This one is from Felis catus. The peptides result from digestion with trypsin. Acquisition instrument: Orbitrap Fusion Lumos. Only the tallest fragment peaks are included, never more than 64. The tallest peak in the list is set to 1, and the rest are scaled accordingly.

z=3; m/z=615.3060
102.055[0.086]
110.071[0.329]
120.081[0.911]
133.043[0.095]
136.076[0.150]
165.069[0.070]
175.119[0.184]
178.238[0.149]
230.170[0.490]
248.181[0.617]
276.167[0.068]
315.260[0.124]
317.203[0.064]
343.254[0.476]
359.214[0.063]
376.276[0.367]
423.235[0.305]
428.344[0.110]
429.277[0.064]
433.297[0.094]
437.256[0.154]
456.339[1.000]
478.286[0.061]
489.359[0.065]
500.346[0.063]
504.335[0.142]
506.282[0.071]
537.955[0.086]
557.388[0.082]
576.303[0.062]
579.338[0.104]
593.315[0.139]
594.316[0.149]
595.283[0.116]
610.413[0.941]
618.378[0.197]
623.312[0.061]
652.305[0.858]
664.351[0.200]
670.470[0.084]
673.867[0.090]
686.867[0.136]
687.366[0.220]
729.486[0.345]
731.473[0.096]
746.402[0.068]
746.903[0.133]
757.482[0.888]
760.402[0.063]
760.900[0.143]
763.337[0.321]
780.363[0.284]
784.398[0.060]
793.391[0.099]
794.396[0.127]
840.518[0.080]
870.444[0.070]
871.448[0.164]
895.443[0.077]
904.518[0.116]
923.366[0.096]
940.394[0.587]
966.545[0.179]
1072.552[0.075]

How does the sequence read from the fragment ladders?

The precursor at m/z 615.3060 with charge 3+ has a neutral mass of 1842.896 Da.

y series, C-terminal residue first, counted from water plus a proton (19.018):
y1 175.119: +156.101 = R
y2 276.167: +101.048 = T
y3 423.235: +147.068 = F
y5 595.283: +172.048 = tentatively D + G, order unknown
y6 652.305: +57.022 = G
y7 780.363: +128.058 = Q
y8 940.394: +160.031 = C(+57.02)
Final y -> MH+: 903.51 = an unassigned stretch

Take a proton (1.007) as the start and read the b series from the N-terminus:
b1 343.254: +342.247 = L/I with the terminal +229.16
b2 456.339: +113.085 = L/I
b4 610.413: +154.074 = tentatively G + P, order unknown
b5 757.482: +147.069 = F
b6 904.518: +147.036 = M(+15.99)

From these steps alone: [+229.1629]-LL[gap 154.074]FM[+15.9949]C[+57.0215]QG[gap 172.048]FTR. I and L are not distinguished.

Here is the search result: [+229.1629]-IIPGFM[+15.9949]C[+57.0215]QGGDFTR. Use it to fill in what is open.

PG accounts for the 154.074 gap (calc. 154.074).
GD accounts for the 172.048 gap (calc. 172.048).
The peptide's calculated mass is 1842.896 Da.

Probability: 99%
Fragment ions:
immonium F: 120.081
immonium C(cam): 133.043
y1+: 175.119
intact tag: 230.170
y2+: 276.167
a1+: 315.260
b1+: 343.254
y3+: 423.235
a2+: 428.344
b2+: 456.339
y5+: 595.283
b4+: 610.413
y6+: 652.305
a5+: 729.486
b5+: 757.482
y7-NH3+: 763.337
y7+: 780.363
b6-CH4SO+: 840.518
b6+: 904.518
y8-NH3+: 923.366
y8+: 940.394